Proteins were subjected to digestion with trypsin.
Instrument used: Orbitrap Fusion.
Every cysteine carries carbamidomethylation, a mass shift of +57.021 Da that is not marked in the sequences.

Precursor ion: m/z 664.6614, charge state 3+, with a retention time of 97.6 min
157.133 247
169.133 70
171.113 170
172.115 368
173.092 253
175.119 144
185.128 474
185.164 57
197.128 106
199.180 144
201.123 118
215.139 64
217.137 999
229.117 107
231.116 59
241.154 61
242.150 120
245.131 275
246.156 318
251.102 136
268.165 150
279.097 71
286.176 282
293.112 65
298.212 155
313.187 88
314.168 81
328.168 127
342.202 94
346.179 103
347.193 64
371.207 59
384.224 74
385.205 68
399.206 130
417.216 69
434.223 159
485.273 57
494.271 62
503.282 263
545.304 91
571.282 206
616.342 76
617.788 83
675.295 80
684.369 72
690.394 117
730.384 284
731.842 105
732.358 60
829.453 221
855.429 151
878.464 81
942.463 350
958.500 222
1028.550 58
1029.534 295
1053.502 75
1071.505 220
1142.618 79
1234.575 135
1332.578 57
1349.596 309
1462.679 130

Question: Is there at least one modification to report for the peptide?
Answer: Modifications to report: none.

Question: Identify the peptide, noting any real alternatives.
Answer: MLTAIIDYESGNLHSAEK
Assignment confidence: 99%
Other contenders: none

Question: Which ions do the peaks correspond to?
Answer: [(217.137, "a2"), (245.131, "b2"), (268.165, "internal LTA-H2O"), (286.176, "internal LTA"), (298.212, "internal AII"), (328.168, "b3-H2O"), (342.202, "internal IID"), (346.179, "b3"), (347.193, "y3"), (399.206, "b4-H2O"), (417.216, "b4"), (434.223, "y4"), (571.282, "y5"), (617.788, "y11 2+"), (675.295, "y12 2+"), (684.369, "y6"), (731.842, "y13 2+"), (855.429, "y8"), (942.463, "y9"), (1053.502, "y10-H2O"), (1071.505, "y10"), (1234.575, "y11"), (1332.578, "y12-NH3"), (1349.596, "y12"), (1462.679, "y13")]

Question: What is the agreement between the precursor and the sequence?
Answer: The deviation from the calculated m/z of 664.6629 is -2.3 ppm.

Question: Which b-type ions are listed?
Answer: b2, b3 and b4.